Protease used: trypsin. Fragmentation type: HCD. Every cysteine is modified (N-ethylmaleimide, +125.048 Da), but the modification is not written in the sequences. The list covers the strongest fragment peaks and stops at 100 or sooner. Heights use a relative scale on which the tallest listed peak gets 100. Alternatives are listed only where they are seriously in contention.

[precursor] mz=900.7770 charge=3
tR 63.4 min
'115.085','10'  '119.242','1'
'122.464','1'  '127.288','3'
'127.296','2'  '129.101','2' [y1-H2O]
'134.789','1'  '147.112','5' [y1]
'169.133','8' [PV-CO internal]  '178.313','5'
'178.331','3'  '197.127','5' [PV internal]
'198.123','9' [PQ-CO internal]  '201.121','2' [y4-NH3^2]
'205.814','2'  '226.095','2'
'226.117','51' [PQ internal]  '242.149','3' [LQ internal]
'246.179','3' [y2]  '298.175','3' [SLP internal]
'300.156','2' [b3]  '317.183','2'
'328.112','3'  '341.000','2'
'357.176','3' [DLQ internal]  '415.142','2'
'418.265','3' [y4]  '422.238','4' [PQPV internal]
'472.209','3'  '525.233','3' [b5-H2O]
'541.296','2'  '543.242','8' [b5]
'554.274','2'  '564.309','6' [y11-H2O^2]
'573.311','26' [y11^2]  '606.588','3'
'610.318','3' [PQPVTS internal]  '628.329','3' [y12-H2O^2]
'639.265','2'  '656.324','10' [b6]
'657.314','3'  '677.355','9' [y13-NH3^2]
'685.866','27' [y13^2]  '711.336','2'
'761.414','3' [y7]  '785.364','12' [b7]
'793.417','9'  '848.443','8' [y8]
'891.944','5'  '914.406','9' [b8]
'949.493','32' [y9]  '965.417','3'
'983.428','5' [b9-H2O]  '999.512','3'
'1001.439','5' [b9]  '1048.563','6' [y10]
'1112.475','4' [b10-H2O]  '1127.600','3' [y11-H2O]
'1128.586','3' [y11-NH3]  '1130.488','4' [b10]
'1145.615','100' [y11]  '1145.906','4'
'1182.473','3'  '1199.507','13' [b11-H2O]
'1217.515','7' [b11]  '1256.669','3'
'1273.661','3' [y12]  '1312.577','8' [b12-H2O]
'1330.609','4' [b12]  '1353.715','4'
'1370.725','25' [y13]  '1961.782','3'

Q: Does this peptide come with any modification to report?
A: Modifications to report: none.

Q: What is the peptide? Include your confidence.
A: ADLQDLEESESLPQPVTSNQTTAVK
Certainty: almost certain, 99%

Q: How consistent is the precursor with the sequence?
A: Calculated m/z: 900.7785; error: -1.7 ppm.

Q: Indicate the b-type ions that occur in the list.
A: b3, b5, b6, b7, b8, b9, b10, b11 and b12.

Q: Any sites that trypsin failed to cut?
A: Missed sites: 0.

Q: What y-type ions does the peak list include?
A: y1, y2, y4, y7, y8, y9, y10, y11, y12 and y13.